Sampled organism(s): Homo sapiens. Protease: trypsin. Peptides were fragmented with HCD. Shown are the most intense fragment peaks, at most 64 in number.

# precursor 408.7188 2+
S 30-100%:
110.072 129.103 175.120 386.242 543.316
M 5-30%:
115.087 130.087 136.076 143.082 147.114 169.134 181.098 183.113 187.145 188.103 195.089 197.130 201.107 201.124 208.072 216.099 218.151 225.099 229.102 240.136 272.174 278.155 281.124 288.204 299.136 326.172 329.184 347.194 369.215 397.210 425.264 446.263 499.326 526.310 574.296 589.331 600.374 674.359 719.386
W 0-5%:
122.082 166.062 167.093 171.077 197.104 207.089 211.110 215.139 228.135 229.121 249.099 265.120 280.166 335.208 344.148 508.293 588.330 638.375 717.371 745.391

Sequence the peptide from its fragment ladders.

The uncharged mass of the precursor at m/z 408.7188 (2+) is 815.423 Da.

The y ladder begins at 19.018 (water plus a proton) and is read from the C-terminus:
y1 147.114: +128.096 = K
y2 218.151: +71.037 = A
y3 347.194: +129.043 = E
y4 446.263: +99.069 = V
y5 543.316: +97.053 = P
y6 674.359: +131.043 = M
y7 745.391: +71.032 = A
The last y ion falls 71.04 short of MH+, which corresponds to A

The match is AAMPVEAK (calculated mass 815.421 Da).

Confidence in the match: 99%
Assignments: 543.316 y_5, 129.103 y_1-H2O, 326.172 internal PVE, 329.184 y_3-H2O, 218.151 y_2, 143.082 b_2, 147.114 y_1, 674.359 y_6, 397.210 internal PVEA, 115.087 a_2, 130.087 y_1-NH3, 347.194 y_3, 446.263 y_4, 201.124 y_2-NH3, 745.391 y_7